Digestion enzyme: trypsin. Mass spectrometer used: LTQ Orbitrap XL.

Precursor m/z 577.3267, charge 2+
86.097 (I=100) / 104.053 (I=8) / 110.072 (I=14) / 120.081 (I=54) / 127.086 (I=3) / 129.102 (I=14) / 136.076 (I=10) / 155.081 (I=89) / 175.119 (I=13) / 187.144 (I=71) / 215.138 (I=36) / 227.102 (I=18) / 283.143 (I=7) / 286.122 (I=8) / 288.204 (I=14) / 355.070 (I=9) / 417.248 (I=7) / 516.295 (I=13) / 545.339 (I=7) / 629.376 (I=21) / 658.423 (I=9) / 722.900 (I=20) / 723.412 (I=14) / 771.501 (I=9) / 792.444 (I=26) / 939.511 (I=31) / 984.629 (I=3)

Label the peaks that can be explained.
y1 175.12, y4 516.30, y5 629.38, y6 792.44, y7 939.51, b2 215.14, a2 187.14, imm. L/I 86.10, imm. M 104.05, imm. F 120.08, imm. Y 136.08

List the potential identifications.
TLFYIMLPR
Est. probability: 0.99

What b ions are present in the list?
b2.

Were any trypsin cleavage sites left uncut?
No.

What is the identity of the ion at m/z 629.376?
Peak m/z 629.376 -> y5: the last 5 residues (IMLPR), charge 1+.

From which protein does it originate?
Arginine ABC transporter permease protein ArtM (PP_0280, Q88R54), residues 139 to 147.